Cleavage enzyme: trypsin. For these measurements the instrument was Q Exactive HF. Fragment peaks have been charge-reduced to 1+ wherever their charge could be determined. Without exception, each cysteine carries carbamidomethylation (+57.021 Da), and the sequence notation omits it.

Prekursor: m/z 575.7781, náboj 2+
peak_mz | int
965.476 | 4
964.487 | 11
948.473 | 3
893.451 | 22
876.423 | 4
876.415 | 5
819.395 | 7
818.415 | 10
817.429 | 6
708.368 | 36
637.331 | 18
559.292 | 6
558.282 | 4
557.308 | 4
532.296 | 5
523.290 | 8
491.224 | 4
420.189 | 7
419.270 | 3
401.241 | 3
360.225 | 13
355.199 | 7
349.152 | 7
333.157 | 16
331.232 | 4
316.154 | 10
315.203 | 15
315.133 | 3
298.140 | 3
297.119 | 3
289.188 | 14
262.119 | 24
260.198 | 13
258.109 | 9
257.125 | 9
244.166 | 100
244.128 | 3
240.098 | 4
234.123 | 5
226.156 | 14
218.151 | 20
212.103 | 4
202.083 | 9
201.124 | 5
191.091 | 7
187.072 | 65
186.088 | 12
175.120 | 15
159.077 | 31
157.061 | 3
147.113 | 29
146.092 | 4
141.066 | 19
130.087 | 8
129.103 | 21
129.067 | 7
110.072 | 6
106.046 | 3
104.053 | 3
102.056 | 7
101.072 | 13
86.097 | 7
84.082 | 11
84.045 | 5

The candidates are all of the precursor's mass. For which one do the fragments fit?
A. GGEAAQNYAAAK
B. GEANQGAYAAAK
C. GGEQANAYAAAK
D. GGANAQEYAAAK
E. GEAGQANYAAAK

Answer: E
Looking at matched b and y ions, we get 7 for A, 9 for B, 6 for C, 7 for D and 12 for E.

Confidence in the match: 0.99
Identified fragments: 147.113 is y1; 218.151 is y2; 289.188 is y3; 360.225 is y4; 523.290 is y5; 637.331 is y6; 708.368 is y7; 893.451 is y9; 964.487 is y10; 187.072 is b2; 258.109 is b3; 315.133 is b4; 129.103 is y1-H2O; 130.087 is y1-NH3; 201.124 is y2-NH3; 819.395 is y8-NH3; 876.423 is y9-NH3; 240.098 is b3-H2O; 297.119 is b4-H2O; 159.077 is a2; 129.067 is internal-AG; 186.088 is internal-GQ; 257.125 is internal-AGQ; 349.152 is internal-ANY; 420.189 is internal-ANYA; 84.045 is immonium E-H2O; 84.082 is immonium K-NH3; 101.072 is immonium Q; 102.056 is immonium E